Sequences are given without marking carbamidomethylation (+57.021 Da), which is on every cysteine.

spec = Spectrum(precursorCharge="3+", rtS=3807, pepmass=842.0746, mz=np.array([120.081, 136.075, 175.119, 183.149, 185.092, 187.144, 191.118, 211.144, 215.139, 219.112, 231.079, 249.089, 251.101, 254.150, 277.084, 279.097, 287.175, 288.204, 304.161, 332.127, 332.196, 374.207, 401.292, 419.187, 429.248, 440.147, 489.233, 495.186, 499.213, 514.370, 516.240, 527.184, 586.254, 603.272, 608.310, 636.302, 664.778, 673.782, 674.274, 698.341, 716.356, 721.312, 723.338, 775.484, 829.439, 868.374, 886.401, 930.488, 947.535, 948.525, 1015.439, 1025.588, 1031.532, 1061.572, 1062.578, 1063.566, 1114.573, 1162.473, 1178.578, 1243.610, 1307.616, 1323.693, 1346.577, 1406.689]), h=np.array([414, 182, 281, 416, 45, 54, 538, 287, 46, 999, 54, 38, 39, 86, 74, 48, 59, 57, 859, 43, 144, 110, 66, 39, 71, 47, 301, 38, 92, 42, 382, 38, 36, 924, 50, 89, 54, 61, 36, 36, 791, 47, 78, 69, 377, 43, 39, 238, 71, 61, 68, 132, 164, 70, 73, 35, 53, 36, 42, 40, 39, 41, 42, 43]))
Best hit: AFLPIYDFSYEM(+15.99)TTLLSPDER - 0.99
Monoisotopic mass: 2523.1879 Da
Neutral mass: 2523.202 Da
Stretches of unproven order: A1-F2, I5-Y10
Ion assignments: y1 175.119 | y2 304.161 | y3 419.187 | y4 516.240 | y5 603.272 | y6 716.356 | y7 829.439 | y8 930.488 | y9 1031.532 | y10 1178.578 | y11 1307.616 | b2 219.112 | b3 332.196 | b4 429.248 | y4-NH3 499.213 | y6-H2O 698.341 | y10-CH4SO 1114.573 | y11-CH4SO 1243.610 | a2 191.118 | int. LP-CO 183.149 | int. SP 185.092 | int. TL-CO 187.144 | int. LP 211.144 | int. TL 215.139 | int. M(+15.99)T-H2O 231.079 | int. M(+15.99)T 249.089 | int. SY 251.101 | int. EM(+15.99) 277.084 | int. YD 279.097 | int. PIY 374.207 | int. YEM(+15.99) 440.147 | int. PIYD 489.233 | int. PIYDF 636.302 | int. PIYDFS 723.338 | F immonium 120.081 | Y immonium 136.075

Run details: The protein sample was treated with trypsin for digestion. Spectra were recorded on Q Exactive using HCD fragmentation.